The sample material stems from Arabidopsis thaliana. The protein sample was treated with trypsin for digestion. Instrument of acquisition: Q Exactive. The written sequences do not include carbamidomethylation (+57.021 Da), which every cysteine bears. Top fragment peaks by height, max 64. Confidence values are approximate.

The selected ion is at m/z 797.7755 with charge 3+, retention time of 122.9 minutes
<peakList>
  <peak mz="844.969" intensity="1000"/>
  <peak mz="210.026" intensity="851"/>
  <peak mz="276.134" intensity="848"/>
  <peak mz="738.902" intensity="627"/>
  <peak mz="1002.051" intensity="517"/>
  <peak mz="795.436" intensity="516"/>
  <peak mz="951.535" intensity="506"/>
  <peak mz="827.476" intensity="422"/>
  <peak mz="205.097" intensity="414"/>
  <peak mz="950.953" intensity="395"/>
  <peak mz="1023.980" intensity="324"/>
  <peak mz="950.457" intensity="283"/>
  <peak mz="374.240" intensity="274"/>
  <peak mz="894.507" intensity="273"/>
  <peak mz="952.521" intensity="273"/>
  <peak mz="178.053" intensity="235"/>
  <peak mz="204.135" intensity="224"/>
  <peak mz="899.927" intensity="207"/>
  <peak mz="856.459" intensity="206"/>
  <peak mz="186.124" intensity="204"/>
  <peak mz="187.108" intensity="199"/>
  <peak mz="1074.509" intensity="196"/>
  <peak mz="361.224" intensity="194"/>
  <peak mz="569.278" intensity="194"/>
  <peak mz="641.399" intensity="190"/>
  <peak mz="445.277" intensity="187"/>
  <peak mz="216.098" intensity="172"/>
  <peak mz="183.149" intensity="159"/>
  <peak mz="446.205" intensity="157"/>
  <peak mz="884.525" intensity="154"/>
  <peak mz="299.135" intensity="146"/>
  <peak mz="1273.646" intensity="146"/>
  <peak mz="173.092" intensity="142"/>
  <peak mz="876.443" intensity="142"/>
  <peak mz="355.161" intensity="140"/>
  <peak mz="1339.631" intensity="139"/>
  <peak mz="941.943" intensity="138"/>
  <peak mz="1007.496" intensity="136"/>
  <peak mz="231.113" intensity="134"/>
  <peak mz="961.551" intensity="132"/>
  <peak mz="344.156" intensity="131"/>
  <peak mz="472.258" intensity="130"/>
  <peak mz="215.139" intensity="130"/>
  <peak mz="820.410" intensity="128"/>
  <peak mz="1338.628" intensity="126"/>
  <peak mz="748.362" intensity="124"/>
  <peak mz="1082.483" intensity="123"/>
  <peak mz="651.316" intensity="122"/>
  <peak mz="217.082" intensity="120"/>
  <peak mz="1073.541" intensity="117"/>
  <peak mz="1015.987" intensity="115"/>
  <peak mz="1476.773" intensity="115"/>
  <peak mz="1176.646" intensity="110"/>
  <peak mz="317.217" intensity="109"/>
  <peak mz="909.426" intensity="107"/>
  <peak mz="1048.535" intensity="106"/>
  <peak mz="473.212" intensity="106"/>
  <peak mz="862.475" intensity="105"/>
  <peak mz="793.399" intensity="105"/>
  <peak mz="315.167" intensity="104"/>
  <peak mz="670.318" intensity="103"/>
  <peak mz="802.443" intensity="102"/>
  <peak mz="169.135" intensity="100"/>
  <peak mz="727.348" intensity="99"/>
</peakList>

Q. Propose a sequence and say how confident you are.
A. FGALTNVVIPRPSPN(deam)GEPVAGLGK
Posterior probability: 0.95

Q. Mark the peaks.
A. 186.124 y2-H2O, 187.108 y2-NH3, 204.135 y2, 205.097 b2, 215.139 internal LT, 216.098 internal TN, 276.134 b3, 315.167 internal TNV, 317.217 y3, 374.240 y4, 445.277 y5, 472.258 b5-H2O, 641.399 y7, 738.902 y15++, 795.436 y16++, 802.443 b8, 844.969 y17++, 894.507 y18++, 951.535 y19++, 1002.051 y20++, 1476.773 y15

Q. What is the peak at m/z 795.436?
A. The identity of the m/z 795.436 peak is y16++: the last 16 residues (IPRPSPNGEPVAGLGK), charge 2+.